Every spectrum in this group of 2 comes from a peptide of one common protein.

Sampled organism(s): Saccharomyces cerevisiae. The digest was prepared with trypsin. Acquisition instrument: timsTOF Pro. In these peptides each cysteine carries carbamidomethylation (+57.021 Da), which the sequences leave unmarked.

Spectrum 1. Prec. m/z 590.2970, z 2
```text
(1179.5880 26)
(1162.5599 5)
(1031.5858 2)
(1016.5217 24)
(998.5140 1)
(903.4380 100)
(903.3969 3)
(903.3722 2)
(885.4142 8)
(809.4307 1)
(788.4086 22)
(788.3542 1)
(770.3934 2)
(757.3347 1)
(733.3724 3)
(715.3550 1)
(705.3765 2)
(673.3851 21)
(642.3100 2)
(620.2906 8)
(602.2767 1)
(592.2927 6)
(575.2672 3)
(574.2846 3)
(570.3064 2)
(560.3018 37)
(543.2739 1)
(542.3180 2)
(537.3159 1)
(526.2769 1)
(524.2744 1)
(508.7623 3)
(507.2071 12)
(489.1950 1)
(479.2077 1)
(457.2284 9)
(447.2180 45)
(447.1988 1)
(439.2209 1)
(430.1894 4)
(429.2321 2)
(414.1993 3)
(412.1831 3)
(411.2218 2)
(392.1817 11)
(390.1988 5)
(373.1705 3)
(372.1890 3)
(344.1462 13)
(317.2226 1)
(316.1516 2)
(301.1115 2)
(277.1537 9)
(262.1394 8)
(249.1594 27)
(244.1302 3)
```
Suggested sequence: YLDDLLGQDK, 0.99
Peak annotations:
y2: 262.1394
y3: 390.1988
y4: 447.2180
y5: 560.3018
y6: 673.3851
y7: 788.4086
y8: 903.4380
y9: 1016.5217
y9(2+): 508.7623
b2: 277.1537
b3: 392.1817
b4: 507.2071
b5: 620.2906
b6: 733.3724
y2-18: 244.1302
y3-18: 372.1890
y3-17: 373.1705
y4-17: 430.1894
y5-17: 543.2739
y9-18: 998.5140
b4-18: 489.1950
b5-18: 602.2767
a2: 249.1594
a5: 592.2927
a6: 705.3765
prec: 1179.5880
GQD internal: 301.1115
LDD internal: 344.1462
LGQD internal: 414.1993
LDDL internal: 457.2284

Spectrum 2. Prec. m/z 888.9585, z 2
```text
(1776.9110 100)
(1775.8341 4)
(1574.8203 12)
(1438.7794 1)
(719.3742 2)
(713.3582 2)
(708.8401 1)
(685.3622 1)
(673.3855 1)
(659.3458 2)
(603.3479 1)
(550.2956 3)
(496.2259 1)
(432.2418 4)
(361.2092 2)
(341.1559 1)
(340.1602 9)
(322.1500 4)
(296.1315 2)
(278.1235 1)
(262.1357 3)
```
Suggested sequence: TTHPLYYDIAGIAVDK, 0.99
Peak annotations:
y2: 262.1357
y3: 361.2092
y4: 432.2418
y7: 673.3855
y13(2+): 719.3742
y14: 1574.8203
b3: 340.1602
b5: 550.2956
b6: 713.3582
b8(2+): 496.2259
b3-18: 322.1500
a6: 685.3622
prec: 1776.9110

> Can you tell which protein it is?
Alpha-1,2-mannosyltransferase MNN2 (MNN2, P38069).

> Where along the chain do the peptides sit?
TTHPLYYDIAGIAVDK (299-314), YLDDLLGQDK (560-569).

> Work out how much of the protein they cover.
Residue count: 26 covered of 597 total (4%).